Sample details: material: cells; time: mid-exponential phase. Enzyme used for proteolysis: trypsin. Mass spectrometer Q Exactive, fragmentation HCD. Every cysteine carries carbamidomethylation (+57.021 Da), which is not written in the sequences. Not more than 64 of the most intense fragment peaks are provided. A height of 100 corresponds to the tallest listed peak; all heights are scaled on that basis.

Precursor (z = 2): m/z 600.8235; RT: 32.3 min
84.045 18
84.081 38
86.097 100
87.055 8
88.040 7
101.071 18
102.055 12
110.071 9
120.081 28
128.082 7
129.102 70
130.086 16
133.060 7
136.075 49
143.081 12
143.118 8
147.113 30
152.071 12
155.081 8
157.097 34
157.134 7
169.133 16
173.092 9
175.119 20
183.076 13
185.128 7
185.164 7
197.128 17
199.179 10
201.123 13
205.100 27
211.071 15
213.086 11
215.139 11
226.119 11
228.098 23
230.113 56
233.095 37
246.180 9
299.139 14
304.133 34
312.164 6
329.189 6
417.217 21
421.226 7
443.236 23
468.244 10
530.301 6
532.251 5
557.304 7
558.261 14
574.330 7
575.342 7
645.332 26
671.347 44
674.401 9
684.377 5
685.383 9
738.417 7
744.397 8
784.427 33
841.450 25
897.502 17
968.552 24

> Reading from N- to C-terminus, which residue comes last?
Arginine, i.e. R.

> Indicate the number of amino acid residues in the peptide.
11 residues.

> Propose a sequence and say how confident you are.
TMALIIDNPGR
ID confidence: near certain, 99%

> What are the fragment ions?
86.10 is immonium L/I, 87.06 is immonium N, 88.04 is immonium D, 175.12 is y1, 205.10 is a2, 233.10 is b2, 304.13 is b3, 312.16 is y3-NH3, 329.19 is y3, 417.22 is b4, 443.24 is y4, 530.30 is b5, 558.26 is y5, 671.35 is y6, 784.43 is y7, 968.55 is y9